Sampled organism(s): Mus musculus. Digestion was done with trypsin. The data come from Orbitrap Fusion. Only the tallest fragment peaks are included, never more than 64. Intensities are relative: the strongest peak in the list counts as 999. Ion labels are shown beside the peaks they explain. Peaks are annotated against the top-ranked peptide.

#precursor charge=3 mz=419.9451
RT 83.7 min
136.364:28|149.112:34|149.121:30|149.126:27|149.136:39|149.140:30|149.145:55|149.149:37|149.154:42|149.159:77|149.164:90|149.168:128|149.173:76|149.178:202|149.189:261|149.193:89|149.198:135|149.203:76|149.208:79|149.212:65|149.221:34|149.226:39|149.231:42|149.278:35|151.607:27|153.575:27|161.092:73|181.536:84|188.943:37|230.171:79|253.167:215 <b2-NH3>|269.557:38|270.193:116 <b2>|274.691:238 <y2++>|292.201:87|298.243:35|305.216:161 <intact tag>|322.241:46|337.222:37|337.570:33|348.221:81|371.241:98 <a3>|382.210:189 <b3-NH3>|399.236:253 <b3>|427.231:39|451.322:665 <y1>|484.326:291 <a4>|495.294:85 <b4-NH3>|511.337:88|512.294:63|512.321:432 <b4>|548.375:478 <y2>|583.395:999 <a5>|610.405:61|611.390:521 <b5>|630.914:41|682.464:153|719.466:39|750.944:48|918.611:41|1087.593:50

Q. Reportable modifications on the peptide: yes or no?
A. Yes, this peptide has a TMTpro tag on K8.

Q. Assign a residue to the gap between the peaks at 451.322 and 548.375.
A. gap=97.053; residue=proline (P); residue mass=97.053

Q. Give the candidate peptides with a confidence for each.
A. LRELVVPK[+304.2071] 0.99

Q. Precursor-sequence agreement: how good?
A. By calculation the m/z is 419.9453, which means an error of -0.5 ppm.

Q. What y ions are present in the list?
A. y1 and y2.

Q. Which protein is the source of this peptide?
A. Lon protease homolog, mitochondrial (Lonp1, Q8CGK3), residues 414 to 421.